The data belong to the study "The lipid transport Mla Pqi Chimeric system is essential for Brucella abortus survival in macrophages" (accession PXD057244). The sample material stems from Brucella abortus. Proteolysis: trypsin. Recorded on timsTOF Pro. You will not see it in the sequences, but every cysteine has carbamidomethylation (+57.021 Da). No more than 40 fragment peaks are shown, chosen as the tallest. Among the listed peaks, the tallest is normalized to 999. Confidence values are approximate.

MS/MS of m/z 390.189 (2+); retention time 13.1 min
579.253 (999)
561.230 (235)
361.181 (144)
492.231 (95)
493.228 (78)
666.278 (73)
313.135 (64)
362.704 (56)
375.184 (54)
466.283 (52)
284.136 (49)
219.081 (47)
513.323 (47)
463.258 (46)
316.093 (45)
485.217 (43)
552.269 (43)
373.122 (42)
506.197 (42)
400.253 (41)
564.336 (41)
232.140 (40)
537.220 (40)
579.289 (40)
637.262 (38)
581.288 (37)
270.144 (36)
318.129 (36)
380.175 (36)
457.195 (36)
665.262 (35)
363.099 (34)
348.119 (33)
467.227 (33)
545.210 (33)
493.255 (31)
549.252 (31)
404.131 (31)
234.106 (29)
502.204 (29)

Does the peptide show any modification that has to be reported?
No, nothing to report.

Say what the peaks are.
232.140: y2
361.181: y3
492.231: y4
579.253: y5
270.144: b3-H2O
219.081: int SM

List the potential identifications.
* SLSMEGR (confidence 0.98)

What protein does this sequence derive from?
3-isopropylmalate dehydratase large subunit (leuC, Q57AZ0), residues 213 to 219.